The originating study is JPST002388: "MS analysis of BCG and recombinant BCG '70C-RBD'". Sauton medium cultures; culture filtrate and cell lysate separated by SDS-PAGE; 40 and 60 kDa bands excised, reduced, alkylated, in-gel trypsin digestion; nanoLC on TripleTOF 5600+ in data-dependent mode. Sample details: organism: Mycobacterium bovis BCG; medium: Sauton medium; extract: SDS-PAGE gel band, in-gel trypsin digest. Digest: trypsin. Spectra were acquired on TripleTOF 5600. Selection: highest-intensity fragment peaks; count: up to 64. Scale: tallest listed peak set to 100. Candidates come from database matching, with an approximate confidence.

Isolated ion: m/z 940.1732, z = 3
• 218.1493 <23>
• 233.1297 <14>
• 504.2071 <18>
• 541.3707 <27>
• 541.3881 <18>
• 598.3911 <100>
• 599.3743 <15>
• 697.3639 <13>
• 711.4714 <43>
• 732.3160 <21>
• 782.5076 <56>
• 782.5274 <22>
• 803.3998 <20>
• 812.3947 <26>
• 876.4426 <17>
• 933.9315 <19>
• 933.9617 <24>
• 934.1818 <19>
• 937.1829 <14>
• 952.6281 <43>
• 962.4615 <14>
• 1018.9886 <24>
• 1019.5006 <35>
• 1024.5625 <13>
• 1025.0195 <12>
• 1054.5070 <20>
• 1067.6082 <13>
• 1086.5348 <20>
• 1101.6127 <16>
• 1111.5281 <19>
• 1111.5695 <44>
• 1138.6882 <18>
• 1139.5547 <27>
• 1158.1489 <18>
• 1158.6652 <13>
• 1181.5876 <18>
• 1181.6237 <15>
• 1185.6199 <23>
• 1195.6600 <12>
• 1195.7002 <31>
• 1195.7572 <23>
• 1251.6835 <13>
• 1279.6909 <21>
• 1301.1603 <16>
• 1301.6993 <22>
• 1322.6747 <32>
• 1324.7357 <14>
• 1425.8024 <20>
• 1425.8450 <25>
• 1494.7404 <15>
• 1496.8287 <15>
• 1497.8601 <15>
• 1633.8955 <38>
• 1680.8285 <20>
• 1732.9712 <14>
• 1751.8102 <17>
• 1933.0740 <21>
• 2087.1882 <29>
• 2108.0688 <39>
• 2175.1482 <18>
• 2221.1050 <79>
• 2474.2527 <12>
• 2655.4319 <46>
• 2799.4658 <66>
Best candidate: YPGGEIDLQIVHATEGADGIALGPLLAK, probability 99%
Formula: C127H204N32O40
Explained intensity: 68%
Bond coverage: 20 of 27
Precursor neutral mass: 2817.498 Da
Order taken from the database: G3-E5, L8-I10, P24-L26, A27-K28
Peak annotations:
mz,ion
218.1493,y_2
541.3707,y_5
598.3911,y_6
711.4714,y_7
782.5076,y_8
952.6281,y_10
1138.6882,y_12
1195.7002,y_13
1324.7357,y_14
1425.8024,y_15
1496.8287,y_16
1633.8955,y_17
1732.9712,y_18
2087.1882,y_21
1101.6127,y_22++
1158.1489,y_23++
1279.6909,y_26++
2655.4319,y_27
504.2071,b_5
732.3160,b_7
1086.5348,b_10
1185.6199,b_11
1322.6747,b_12
697.3639,b_13++
1494.7404,b_14
812.3947,b_15++
1680.8285,b_16
876.4426,b_17++
933.9617,b_18++
962.4615,b_19++
1018.9886,b_20++
2108.0688,b_21
1054.5070,b_21++
2221.1050,b_22
1139.5547,b_23++
1301.1603,b_26++
803.3998,b_15-H2O++
233.1297,a_2
934.1818,parent-H2O+++